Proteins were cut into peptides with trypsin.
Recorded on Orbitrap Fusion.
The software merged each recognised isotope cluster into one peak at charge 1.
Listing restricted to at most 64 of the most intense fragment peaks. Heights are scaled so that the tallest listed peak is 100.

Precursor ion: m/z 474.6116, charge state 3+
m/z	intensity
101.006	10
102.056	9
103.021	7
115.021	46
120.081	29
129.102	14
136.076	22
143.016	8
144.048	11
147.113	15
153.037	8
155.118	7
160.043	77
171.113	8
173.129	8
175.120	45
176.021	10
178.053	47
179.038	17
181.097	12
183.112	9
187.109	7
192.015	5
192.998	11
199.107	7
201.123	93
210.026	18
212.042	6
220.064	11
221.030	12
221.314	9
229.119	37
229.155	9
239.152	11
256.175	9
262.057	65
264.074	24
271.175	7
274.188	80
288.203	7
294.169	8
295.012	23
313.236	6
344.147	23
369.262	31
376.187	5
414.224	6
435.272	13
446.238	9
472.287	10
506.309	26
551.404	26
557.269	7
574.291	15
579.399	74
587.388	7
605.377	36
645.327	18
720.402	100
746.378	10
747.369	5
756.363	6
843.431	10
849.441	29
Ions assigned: 175.12: y1; 274.19: y2; 446.24: y4; 574.29: y5; 645.33: y6; 746.38: y7; 843.43: y8; 256.18: b2; 369.26: b3; 579.40: b5; 557.27: y5-17; 239.15: b2-17; 120.08: b2-17^2; 551.40: a5
Assignment: VRIPLPTAQGDVR
Assignment confidence: confident
PTMs: none
Molecular formula: C62H108N20O18
Calculated mass: 1420.8150 Da
Precursor mass error: -1.5 ppm
Bond coverage: 9 of 12
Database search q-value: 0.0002